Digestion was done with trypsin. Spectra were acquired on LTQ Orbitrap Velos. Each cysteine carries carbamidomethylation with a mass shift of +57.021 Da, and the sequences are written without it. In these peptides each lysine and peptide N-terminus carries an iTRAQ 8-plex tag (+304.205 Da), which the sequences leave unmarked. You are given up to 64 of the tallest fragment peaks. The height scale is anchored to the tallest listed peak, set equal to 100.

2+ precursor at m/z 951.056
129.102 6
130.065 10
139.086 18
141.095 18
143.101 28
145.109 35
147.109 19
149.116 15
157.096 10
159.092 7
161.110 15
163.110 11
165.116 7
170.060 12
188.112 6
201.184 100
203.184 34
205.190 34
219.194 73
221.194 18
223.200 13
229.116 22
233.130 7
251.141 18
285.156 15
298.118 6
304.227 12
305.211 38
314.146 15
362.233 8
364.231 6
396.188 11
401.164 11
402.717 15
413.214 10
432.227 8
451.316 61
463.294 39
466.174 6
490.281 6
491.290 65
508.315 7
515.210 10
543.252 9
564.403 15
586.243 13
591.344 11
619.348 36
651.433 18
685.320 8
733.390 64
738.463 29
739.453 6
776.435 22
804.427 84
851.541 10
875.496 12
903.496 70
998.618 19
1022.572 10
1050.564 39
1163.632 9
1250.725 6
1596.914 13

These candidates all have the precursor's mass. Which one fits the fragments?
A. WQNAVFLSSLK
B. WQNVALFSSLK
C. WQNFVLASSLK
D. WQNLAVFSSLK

A fits best. Matched b and y fragment ions: 12 for A, 10 for B, 8 for C and 8 for D.

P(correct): 99%
Annotation:
b4: 804.427
b5: 903.496
b1: 491.290
b3: 733.390
y1: 451.316
b6: 1050.564
a1: 463.294
tag ion: 305.211
b2: 619.348
y4: 738.463
a4: 776.435
y6: 998.618
y3: 651.433
internal QNA: 314.146
y2: 564.403
internal NAV: 285.156
a5: 875.496
a6: 1022.572
internal QNAV: 413.214
y5: 851.541
immonium W: 159.092